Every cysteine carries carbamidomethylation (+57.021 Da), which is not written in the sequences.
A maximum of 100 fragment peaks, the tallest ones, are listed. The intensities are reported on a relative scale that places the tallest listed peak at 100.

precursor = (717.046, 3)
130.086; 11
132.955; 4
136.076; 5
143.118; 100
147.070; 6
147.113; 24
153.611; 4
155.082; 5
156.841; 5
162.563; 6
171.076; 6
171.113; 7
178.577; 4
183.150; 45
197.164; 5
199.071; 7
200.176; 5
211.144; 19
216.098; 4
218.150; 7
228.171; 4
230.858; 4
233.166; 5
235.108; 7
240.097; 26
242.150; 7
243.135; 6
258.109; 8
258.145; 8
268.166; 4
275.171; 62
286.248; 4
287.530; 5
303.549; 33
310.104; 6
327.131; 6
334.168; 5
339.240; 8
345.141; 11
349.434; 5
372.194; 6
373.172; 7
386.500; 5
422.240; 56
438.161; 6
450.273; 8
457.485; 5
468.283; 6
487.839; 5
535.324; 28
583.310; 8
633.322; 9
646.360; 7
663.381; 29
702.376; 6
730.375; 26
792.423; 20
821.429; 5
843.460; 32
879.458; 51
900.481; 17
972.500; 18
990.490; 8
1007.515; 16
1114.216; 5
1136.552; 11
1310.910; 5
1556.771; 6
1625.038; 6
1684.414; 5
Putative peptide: GLPIKEDFLEQSEQLFGAK 0.99
Mods: none; Bond coverage: 13 of 18; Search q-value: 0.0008; Protein match: Serpin family F member 2 (SERPINF2, A0A9L0TER8); Protein positions: 235-253; Species: Equus caballus; Order not shown by the fragments: G1-L2, I4-F8
Interpreted peaks:
| m/z | ion |
|---|---|
| 130.086 | y1-NH3 |
| 143.118 | a2 |
| 147.113 | y1 |
| 171.113 | b2 |
| 183.150 | int(LP-CO) |
| 211.144 | int(LP) |
| 216.098 | int(QS) |
| 218.150 | y2 |
| 240.097 | int(EQ-H2O) |
| 242.150 | int(QL) |
| 243.135 | int(LE) |
| 258.109 | int(EQ) |
| 258.145 | y3-NH3 |
| 268.166 | b3 |
| 275.171 | y3 |
| 327.131 | int(EQS-H2O) |
| 339.240 | int(PIK) |
| 345.141 | int(EQS) |
| 373.172 | int(KED) |
| 422.240 | y4 |
| 468.283 | int(PIKE) |
| 535.324 | y5 |
| 583.310 | int(PIKED) |
| 646.360 | y6-NH3 |
| 663.381 | y6 |
| 730.375 | int(PIKEDF) |
| 792.423 | y7 |
| 879.458 | y8 |
| 900.481 | b8 |
| 990.490 | y9-NH3 |
| 1007.515 | y9 |
| 1136.552 | y10 |

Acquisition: The sample was sourced from Equus caballus. Sample details: material: dentin. Peptides were generated by digestion with trypsin. The instrument used was Q Exactive HF.